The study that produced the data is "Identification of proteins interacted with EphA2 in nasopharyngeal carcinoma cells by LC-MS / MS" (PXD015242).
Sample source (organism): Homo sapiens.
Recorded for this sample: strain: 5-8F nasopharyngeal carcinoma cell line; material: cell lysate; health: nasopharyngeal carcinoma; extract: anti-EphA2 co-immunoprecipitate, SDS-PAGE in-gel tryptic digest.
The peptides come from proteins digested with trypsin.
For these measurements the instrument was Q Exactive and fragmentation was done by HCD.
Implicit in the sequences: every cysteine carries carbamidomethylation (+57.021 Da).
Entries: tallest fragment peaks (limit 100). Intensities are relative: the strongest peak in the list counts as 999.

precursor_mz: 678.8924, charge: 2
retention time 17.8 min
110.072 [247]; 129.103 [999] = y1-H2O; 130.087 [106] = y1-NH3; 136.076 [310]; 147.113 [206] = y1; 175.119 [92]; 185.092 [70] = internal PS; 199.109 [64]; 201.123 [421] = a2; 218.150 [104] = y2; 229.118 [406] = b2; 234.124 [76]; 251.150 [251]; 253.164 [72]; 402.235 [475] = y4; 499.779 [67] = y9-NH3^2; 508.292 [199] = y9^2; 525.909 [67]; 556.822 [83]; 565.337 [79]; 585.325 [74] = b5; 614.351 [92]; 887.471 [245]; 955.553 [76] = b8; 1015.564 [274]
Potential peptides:
#1 DLIKDKIEPSAK, 0.99
Mods: none
Calculated monoisotopic mass: 1355.7660 Da
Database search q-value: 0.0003
Residues whose order the peaks leave open: D1-L2, K4-D5, K6-E8, P9-S10